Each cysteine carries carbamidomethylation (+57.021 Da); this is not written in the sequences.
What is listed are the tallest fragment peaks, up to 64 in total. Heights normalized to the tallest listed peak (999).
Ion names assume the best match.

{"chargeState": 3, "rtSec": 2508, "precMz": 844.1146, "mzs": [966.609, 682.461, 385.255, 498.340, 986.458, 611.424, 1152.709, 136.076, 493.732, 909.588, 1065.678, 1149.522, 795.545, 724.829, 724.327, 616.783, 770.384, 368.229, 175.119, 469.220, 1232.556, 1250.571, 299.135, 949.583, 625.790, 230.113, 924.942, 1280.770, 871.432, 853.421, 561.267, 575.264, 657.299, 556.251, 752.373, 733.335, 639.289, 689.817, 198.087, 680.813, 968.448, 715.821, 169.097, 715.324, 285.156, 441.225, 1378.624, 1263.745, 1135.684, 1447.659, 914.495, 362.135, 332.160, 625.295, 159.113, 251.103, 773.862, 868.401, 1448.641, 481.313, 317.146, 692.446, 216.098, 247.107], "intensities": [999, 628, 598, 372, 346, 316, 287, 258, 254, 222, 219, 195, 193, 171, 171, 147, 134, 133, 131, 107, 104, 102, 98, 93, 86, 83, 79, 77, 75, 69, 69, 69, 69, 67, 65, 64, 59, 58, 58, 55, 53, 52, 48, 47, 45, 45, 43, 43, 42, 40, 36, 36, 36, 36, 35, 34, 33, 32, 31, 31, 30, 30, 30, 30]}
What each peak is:
immonium Y: 136.076
b2+: 169.097
y1+: 175.119
QS-H2O internal: 198.087
QS internal: 216.098
TQ internal: 230.113
GNL internal: 285.156
TQS-H2O internal: 299.135
TQS internal: 317.146
b3+: 332.160
y3-NH3+: 368.229
y3+: 385.255
a4+: 441.225
b4+: 469.220
y4-NH3+: 481.313
b9++: 493.732
y4+: 498.340
b5+: 556.251
b10++: 575.264
y5+: 611.424
b11-H2O++: 616.783
b11++: 625.790
b6-H2O+: 639.289
b6+: 657.299
b12-H2O++: 680.813
y6+: 682.461
b12++: 689.817
b13-H2O++: 724.327
b13-H2O++ iso1: 724.829
b13++: 733.335
b7-H2O+: 752.373
b7+: 770.384
b14-H2O++: 773.862
y7+: 795.545
b8-H2O+: 853.421
b16++: 868.401
b8+: 871.432
y8+: 909.588
b17++: 924.942
y9-NH3+: 949.583
y9+: 966.609
b9-H2O+: 968.448
b9+: 986.458
y10+: 1065.678
y11-NH3+: 1135.684
b10+: 1149.522
y11+: 1152.709
b11-H2O+: 1232.556
b11+: 1250.571
y12-NH3+: 1263.745
y12+: 1280.770
b12+: 1378.624
b13-H2O+: 1447.659
b13-NH3+: 1448.641
First choice: PAYHSTLTDYTQSVGNLALLPIR
Estimated confidence: high
Other contenders: n/a
Modifications: none
Molecular formula: C114H180N30O35
Calculated monoisotopic mass: 2529.3227 Da
Mass error: -0.3 ppm
Bond coverage: 20 of 22
Order not shown by the fragments: P1-A2, P21-I22

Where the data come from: Protease used: trypsin. Acquisition was done on Orbitrap Fusion.